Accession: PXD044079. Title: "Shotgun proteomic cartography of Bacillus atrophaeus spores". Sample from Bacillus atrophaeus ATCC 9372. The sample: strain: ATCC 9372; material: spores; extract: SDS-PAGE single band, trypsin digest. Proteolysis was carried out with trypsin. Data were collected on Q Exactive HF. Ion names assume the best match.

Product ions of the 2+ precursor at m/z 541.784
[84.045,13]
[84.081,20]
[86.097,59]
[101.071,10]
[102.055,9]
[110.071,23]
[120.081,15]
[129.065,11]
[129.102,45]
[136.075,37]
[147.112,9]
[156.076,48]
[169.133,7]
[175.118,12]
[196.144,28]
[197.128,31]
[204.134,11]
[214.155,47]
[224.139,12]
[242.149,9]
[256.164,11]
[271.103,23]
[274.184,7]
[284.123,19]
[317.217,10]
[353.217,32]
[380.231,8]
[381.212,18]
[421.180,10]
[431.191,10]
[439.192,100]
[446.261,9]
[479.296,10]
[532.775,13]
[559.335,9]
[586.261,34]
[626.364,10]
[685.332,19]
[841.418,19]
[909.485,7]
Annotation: 156.076 y1 | 271.103 y2 | 439.192 y4 | 586.261 y5 | 685.332 y6 | 841.418 y8 | 242.149 b2 | 421.180 y4-H2O | 224.139 b2-H2O | 380.231 b4-H2O | 381.212 b4-NH3 | 479.296 b5-H2O | 626.364 b6-H2O | 909.485 b9-H2O | 101.071 a1 | 214.155 a2 | 532.775 parent-H2O(2+) | 256.164 int GVV | 284.123 int PAD | 431.191 int FPAD | 84.045 imm Q-NH3 | 86.097 imm L/I | 110.071 imm H | 120.081 imm F
Top hit: QIGVVFPADH
Estimated probability: 99%
Modified residues: none | Molecular formula: C50H75N13O14 | Calculated monoisotopic mass: 1081.5556 Da | Share of listed intensity explained: 66% | Observed mass: 1081.553 Da | Stretches of unproven order: Q1-I2, G3-V4, P7-A8